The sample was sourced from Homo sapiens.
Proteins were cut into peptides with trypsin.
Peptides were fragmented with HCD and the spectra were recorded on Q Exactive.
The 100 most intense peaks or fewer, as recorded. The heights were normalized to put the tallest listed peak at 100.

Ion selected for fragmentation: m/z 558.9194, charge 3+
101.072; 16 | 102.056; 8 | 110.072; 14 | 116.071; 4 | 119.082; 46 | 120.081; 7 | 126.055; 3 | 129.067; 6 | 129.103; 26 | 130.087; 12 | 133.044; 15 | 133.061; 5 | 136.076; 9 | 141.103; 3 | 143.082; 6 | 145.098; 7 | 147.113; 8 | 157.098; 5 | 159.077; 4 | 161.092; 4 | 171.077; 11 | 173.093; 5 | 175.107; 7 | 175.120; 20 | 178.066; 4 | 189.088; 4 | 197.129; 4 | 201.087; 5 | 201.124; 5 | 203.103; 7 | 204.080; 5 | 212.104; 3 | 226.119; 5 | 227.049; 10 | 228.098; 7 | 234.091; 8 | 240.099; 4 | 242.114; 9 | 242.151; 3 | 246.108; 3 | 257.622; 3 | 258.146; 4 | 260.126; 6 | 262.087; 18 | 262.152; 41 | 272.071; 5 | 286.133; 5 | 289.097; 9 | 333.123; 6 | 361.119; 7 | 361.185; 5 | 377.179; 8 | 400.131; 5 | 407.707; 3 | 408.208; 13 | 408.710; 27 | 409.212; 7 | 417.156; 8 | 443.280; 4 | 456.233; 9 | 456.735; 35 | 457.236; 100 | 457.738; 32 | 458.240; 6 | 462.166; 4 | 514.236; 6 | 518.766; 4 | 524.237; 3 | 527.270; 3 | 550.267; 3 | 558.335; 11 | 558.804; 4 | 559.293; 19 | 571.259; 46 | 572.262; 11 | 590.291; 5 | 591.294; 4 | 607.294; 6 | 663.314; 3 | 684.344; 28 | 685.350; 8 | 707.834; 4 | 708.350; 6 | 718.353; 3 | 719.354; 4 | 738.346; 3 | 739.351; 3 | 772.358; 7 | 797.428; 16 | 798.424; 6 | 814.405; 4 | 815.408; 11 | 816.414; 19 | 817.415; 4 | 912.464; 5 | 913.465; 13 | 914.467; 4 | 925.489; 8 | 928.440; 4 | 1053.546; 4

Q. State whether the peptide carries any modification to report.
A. Yes. Modification(s): carbamidomethylation on C2 and carbamidomethylation on C5.

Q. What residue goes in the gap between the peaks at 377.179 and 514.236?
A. Between the peaks lies a gap of 137.057, matching histidine (H), for which the residue mass is 137.059.

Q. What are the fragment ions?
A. 175.12 y1, 262.15 y2, 377.18 y3, 514.24 y4, 257.62 y4²⁺, 571.26 y5, 286.13 y5²⁺, 684.34 y6, 797.43 y7, 925.49 y8, 1053.55 y9, 607.29 y10²⁺, 262.09 b2, 333.12 b3, 462.17 b4, 518.77 y9-NH3²⁺, 234.09 a2, 361.12 C(+57.02)AE internal, 417.16 C(+57.02)QQ internal, 101.07 Q immonium, 102.06 E immonium, 110.07 H immonium, 133.04 C(cam) immonium, 572.26 y5 M+1, 685.35 y6 M+1, 798.42 y7 M+1

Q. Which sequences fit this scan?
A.
1) TC(+57.02)AEC(+57.02)QQLIGHDSR, high

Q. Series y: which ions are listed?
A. y1, y2, y3, y4, y5, y6, y7, y8, y9 and y10.

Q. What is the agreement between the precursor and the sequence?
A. That is an error of +6.8 ppm, since the calculated m/z is 558.9156.

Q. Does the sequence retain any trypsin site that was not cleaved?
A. Zero missed sites.